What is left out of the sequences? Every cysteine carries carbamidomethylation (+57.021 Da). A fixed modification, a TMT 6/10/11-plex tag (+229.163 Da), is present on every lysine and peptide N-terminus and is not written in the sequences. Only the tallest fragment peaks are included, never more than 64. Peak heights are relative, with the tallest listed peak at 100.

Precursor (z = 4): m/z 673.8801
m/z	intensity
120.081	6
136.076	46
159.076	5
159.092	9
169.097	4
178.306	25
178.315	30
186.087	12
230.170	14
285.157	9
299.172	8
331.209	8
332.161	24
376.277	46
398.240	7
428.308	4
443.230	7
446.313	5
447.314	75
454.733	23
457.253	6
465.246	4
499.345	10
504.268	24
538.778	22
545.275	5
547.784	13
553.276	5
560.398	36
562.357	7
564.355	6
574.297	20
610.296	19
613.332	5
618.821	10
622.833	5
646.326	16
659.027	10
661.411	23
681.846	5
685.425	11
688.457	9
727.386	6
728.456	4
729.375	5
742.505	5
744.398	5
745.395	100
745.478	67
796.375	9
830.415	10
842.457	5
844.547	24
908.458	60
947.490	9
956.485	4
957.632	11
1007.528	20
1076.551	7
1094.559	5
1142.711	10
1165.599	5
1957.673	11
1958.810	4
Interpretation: EGETVYVSAASGAVGQLVGQLAK 0.99
Modified residues: only the fixed ones | Elemental formula: C113[13C]8H200N28[15N]2O38 | Calculated mass: 2691.4849 Da | Precursor mass error: +2.4 ppm | Bonds covered: 16 of 22 | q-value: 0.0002 | Stretches of unproven order: E1-E3, A10-S11, G12-V14, G15-Q16
Ion assignments:
136.076,Imm-Y
159.076,int SA
186.087,int GQ
230.170,whole tag
285.157,int VGQ
299.172,int GQL
376.277,y1
398.240,int VGQL
447.314,y2
545.275,b3
560.398,y3
646.326,b4
685.425,y12^2+
688.457,y4
727.386,b5-H2O
728.456,y5-NH3
745.395,b5
745.478,y5
844.547,y6
908.458,b6
957.632,y7
1007.528,b7
1076.551,b8-H2O
1094.559,b8
1142.711,y9
1165.599,b9

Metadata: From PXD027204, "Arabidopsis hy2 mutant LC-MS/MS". The sample material stems from Arabidopsis thaliana. The study asks how the phytochromobilin synthase gene HY2 takes part in the salt stress response of Arabidopsis. Seedlings of wild type (Col-4) and the hy2 mutant were treated with 200 mM NaCl or water (mock) for 5 h. Proteins were compared by TMT6-labelled quantitative proteomics with peptide pre-fractionation. Sample details: strain: Col-4; material: seedlings; genotype: wild type; medium: half-strength Murashige and Skoog, 1% sucrose, agar; fraction: 5. Proteins were subjected to digestion with trypsin. How were the spectra acquired? On Orbitrap Fusion Lumos, using HCD.